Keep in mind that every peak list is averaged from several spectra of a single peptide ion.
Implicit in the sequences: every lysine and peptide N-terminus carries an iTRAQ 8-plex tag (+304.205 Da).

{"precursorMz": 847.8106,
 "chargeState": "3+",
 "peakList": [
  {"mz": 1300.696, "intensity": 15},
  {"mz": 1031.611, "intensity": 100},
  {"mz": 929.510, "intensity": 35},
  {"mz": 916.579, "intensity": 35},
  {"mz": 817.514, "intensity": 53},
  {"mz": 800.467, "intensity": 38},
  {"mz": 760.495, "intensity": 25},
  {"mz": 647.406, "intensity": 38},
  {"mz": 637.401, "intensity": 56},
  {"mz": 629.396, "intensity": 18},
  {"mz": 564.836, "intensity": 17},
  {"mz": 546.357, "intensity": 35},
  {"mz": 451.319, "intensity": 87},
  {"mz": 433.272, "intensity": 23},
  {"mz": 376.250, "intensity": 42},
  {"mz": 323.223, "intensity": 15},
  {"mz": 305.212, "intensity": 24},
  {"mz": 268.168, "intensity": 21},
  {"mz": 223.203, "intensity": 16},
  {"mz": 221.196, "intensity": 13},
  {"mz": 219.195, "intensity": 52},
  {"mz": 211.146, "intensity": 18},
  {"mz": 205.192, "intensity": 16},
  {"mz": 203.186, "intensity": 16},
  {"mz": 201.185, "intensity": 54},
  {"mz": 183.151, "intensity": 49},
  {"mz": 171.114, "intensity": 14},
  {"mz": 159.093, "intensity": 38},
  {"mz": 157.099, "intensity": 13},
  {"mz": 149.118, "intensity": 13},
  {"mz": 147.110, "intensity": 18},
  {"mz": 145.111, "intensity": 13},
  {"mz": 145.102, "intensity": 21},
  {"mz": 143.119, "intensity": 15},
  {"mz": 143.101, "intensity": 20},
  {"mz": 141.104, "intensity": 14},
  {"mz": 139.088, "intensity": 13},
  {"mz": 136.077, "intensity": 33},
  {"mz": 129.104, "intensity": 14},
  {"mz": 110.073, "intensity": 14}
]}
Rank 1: AGLTLGVDPLGGSGIEYWK (high, 99%)
Modifications: only the fixed ones
Formula: C103[13C]14H185N27[15N]2O33
Explained intensity: 72%
Bond coverage: 13 of 18
Protein match: Phosphoglucomutase (pgm, P36938)
Position in protein: 227-245
Order taken from the database: P9-L10, G11-I15
Identified fragments: 129.104 (int. GV-28) | 136.077 (Imm-Y) | 143.119 (int. GL-28) | 157.099 (int. GV) | 159.093 (Imm-W) | 171.114 (int. GL) | 183.151 (int. PL-28) | 211.146 (int. PL) | 268.168 (int. PLG) | 305.212 (tag ion) | 376.250 (b1) | 433.272 (b2) | 451.319 (y1) | 546.357 (b3) | 629.396 (b4-18) | 637.401 (y2) | 647.406 (b4) | 760.495 (b5) | 800.467 (y3) | 817.514 (b6) | 916.579 (b7) | 929.510 (y4) | 1031.611 (b8) | 1300.696 (y9)

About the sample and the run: In terms of species, the sample is from Escherichia coli. Dissociation method: HCD.